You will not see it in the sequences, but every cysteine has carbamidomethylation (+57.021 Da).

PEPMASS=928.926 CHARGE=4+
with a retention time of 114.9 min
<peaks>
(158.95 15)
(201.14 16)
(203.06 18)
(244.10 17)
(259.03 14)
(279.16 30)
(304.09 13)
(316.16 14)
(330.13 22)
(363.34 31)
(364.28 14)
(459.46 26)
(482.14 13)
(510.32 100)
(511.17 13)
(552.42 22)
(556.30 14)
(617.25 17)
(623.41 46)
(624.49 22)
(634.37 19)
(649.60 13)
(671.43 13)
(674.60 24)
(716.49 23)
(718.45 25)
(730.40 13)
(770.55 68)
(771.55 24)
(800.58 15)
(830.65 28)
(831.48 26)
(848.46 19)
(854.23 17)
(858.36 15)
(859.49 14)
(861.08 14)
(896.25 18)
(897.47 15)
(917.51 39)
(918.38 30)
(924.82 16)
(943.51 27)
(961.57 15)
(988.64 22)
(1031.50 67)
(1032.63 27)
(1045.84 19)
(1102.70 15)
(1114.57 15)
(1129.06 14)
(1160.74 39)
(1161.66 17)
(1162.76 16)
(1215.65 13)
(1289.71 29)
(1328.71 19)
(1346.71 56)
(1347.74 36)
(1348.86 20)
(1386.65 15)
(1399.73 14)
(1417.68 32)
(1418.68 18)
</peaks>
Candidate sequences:
  FMLNGALTIGTMDGANVEMAEEAGEENFFIFGMR | 0.90
Mods: none
Cleavages seen: 15 of 33
Observed mass: 3711.675 Da
Order taken from the database: F1-M2, L3-A6, L7-T8, G10-V17, E18-E22, G32-R34
Peak identities: y3 = 363.34; y4 = 510.32; y5 = 623.41; y6 = 770.55; y7 = 917.51; y7++ = 459.46; y8 = 1031.50; y9 = 1160.74; y10 = 1289.71; y11 = 1346.71; y12 = 1417.68; b2 = 279.16; b6 = 634.37; b8 = 848.46; b9 = 961.57; b17++ = 854.23; y11-H2O = 1328.71; y12-H2O = 1399.73; b7-NH3 = 730.40; b9-H2O = 943.51; p-H2O++++ = 924.82; y4 M+1 = 511.17; y5 M+1 = 624.49; y6 M+1 = 771.55; y8 M+1 = 1032.63; y9 M+1 = 1161.66; y11 M+1 = 1347.74; y12 M+1 = 1418.68

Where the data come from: Source species: Homo sapiens. Sample conditions: material: skeletal muscle biopsy; clinical group: healthy (no neuromuscular disorder); extract: whole tissue protein lysate, tryptic digest. Protease: trypsin. Precursors were fragmented using HCD; instrument: Orbitrap Fusion Lumos. The fragment scans are low resolution (about ±0.5 m/z).